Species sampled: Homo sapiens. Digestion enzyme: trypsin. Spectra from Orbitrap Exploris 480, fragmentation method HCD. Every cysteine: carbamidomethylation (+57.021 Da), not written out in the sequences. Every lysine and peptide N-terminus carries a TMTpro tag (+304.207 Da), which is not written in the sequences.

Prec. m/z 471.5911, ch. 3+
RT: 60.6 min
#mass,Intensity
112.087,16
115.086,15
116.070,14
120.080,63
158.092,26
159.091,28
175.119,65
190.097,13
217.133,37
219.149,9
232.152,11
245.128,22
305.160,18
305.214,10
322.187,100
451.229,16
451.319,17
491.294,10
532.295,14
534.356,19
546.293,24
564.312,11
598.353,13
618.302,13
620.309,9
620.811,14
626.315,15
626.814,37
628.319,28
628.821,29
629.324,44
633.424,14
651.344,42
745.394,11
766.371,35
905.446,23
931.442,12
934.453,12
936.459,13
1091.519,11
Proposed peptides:
#1 WRDSLEFR (confidence 0.99)
Formula: C58[13C]7H98N16[15N]2O17
Precursor error: -1.3 ppm
Intensity explained: 53%
Protein's organism: Homo sapiens
Residues whose order the peaks leave open: none
Identified fragments: 112.087 -> imm R-NH3, 120.080 -> imm F, 158.092 -> y1-NH3, 159.091 -> imm W, 175.119 -> y1, 305.160 -> y2-NH3, 305.214 -> intact tag, 322.187 -> y2, 451.229 -> y3, 491.294 -> b1, 546.293 -> b6^2+, 564.312 -> y4, 651.344 -> y5, 745.394 -> b3-NH3, 766.371 -> y6, 905.446 -> y7-NH3